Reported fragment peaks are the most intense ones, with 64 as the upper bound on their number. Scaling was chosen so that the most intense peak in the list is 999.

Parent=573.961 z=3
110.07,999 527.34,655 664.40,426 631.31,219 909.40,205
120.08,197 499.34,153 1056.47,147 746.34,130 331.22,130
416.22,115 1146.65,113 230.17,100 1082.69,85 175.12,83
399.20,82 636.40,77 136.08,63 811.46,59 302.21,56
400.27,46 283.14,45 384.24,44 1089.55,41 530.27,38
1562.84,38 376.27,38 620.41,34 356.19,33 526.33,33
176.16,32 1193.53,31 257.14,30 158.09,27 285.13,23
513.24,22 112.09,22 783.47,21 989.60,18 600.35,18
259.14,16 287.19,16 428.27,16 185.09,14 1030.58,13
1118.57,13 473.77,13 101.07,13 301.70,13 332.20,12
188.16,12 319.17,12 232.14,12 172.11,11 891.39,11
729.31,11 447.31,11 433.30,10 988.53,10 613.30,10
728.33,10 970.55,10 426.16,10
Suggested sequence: (+229.16)-TPVHFYDTNPSGR (almost certain, 99%)
Mods: a TMT 6/10/11-plex tag on the N-terminus; Chemical formula: C74[13C]4H115N20[15N]O23; Monoisotopic mass: 1718.8579 Da; Explained intensity: 85%; Neutral mass: 1718.861 Da; Order not fixed by the main ion series: none
Peak labels: immonium H 110.07; immonium R-NH3 112.09; immonium F 120.08; immonium Y 136.08; y1-NH3+ 158.09; y1+ 175.12; PS internal 185.09; intact tag 230.17; y2+ 232.14; HF-CO internal 257.14; HF internal 285.13; y3+ 319.17; b1+ 331.22; y4-NH3+ 399.20; a2+ 400.27; y4+ 416.22; FYD internal 426.16; b2+ 428.27; a3+ 499.34; y5-NH3+ 513.24; b3+ 527.34; y5+ 530.27; y6-H2O+ 613.30; y6+ 631.31; a4+ 636.40; b4+ 664.40; y7-H2O+ 728.33; y7-NH3+ 729.31; y7+ 746.34; a5+ 783.47; b5+ 811.46; y8-H2O+ 891.39; y8+ 909.40; y9+ 1056.47; b7+ 1089.55; y10+ 1193.53

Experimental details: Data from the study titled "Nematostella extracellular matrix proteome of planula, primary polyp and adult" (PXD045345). The sample was prepared from Nematostella vectensis. The sample: material: decellularized mesoglea (extracellular matrix). The digestion used trypsin. Mass spectrometer: Q Exactive.